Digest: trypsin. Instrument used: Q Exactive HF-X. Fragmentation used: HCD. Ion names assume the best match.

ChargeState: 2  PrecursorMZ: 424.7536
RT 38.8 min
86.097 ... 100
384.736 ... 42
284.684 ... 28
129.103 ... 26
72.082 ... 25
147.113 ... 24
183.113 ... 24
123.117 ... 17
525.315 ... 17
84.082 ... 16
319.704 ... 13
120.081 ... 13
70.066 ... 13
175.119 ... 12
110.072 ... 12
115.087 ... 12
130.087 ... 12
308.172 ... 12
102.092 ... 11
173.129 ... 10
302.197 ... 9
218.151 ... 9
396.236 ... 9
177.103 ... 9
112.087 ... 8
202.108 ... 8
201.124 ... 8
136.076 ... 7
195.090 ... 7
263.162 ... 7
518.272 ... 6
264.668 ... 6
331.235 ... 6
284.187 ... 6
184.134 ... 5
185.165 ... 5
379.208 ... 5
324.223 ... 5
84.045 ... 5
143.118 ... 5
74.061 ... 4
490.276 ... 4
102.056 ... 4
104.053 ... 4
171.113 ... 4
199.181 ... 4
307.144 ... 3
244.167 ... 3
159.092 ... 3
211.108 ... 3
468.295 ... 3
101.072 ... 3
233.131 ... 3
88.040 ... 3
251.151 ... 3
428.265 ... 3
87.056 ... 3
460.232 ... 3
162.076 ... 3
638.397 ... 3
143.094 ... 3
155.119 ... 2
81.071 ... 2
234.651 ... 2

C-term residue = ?
K, lysine.

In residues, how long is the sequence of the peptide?
The peptide has 8 residues.

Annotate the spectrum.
{"147.113": "y1", "218.151": "y2", "331.235": "y3", "468.295": "y4", "234.651": "y4++", "525.315": "y5", "263.162": "y5++", "638.397": "y6", "319.704": "y6++", "211.108": "b2", "518.272": "b5", "129.103": "y1-H2O", "130.087": "y1-NH3", "201.124": "y2-NH3", "84.045": "a1", "183.113": "a2", "490.276": "a5", "143.118": "internal IG-CO", "171.113": "internal IG", "195.090": "internal GH", "251.151": "internal HI", "308.172": "internal IGH", "379.208": "internal GHIA", "72.082": "imm V", "84.082": "imm K-NH3", "86.097": "imm L/I", "101.072": "imm Q", "110.072": "imm H"}

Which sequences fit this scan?
(pyro)-QVIGHIAK
Est. probability: 99%

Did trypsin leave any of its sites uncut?
No, none.